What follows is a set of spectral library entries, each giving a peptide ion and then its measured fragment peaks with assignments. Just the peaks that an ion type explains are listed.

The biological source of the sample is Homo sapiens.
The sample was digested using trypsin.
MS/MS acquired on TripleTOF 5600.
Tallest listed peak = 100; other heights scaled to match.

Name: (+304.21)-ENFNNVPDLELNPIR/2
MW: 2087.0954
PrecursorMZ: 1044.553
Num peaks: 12
175.12 30 y1
326.17 20 int PDL
434.25 100 b1
482.28 20 y4-NH3
548.30 78 b2
741.43 25 y6
809.40 32 b4
854.50 70 y7
1022.54 54 b6
1036.05 60 precursor-NH3^2
1066.60 60 y9
1393.73 30 y12
Reliability: 0.99

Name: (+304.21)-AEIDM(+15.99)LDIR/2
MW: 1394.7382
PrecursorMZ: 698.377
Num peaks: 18
158.09 5 y1-NH3
175.12 13 y1
271.18 9 y2-NH3
288.20 100 y2
305.21 4 whole tag
376.25 17 b1
505.29 13 b2
590.38 3 a3
599.35 10 y5-CH4SO
618.37 5 b3
663.36 4 y5
714.38 2 y6-CH4SO
733.39 10 b4
880.42 3 b5
956.49 7 y8-CH4SO
1020.51 4 y8
1108.54 10 b7
1395.74 61 precursor
Reliability: 0.99

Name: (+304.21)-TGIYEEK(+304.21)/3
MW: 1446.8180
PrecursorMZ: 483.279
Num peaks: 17
102.06 6 imm. E
136.08 100 imm. Y
259.09 3 int EE
305.21 10 whole tag
406.26 11 b1
445.27 16 b2-H2O
451.31 50 y1
463.28 68 b2
548.37 29 a3
562.35 9 y2-H2O
576.36 59 b3
580.36 21 y2
691.39 6 y3-H2O
709.40 8 y3
711.43 4 a4
739.42 12 b4
872.47 3 y4
Reliability: 0.99

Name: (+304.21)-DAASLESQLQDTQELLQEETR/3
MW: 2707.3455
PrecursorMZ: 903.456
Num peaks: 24
102.06 22 imm. E
175.12 56 y1
243.13 22 int LE
276.17 72 y2
405.21 56 y3
420.24 44 b1
473.20 22 int QDTQ
534.25 56 y4
562.31 56 b3
631.34 100 b4-H2O
645.28 33 y5-NH3
649.35 89 b4
662.31 73 y5
744.41 17 b5-H2O
775.39 34 y6
891.47 50 b6
1088.54 17 b8-H2O
1106.58 28 b8
1128.58 11 y9-NH3
1202.64 17 b9-NH3
1219.65 22 b9
1344.64 11 y11-NH3
1347.70 28 b10
1361.67 50 y11
Reliability: 0.99

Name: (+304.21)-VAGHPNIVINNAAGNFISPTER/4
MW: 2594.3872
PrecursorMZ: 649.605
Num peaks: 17
110.07 24 imm. H
175.12 30 y1
404.28 35 b1
485.23 16 y4-NH3
497.29 44 b7^2
502.27 16 y4
532.35 27 b3
589.29 100 y5
641.41 41 a4
669.40 31 b4
702.38 87 y6
849.47 19 y16-H2O^2
880.50 45 b6
1020.52 27 y9
1092.64 28 b8
1319.77 31 b10
1433.81 14 b11
Reliability: 0.99

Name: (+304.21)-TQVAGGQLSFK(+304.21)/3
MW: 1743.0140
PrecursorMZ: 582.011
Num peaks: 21
101.07 11 imm. Q
129.07 17 int AG
158.09 14 int GQ-CO
186.09 29 int GQ
243.11 14 int GGQ
305.21 21 whole tag
314.15 13 int AGGQ
406.26 26 b1
451.31 100 y1
506.32 9 a2
516.31 24 b2-H2O
534.32 91 b2
598.38 52 y2
605.39 16 a3
633.39 76 b3
685.42 58 y3
704.43 54 b4
761.44 19 b5
798.51 14 y4
818.46 19 b6
946.52 53 b7
Reliability: 0.99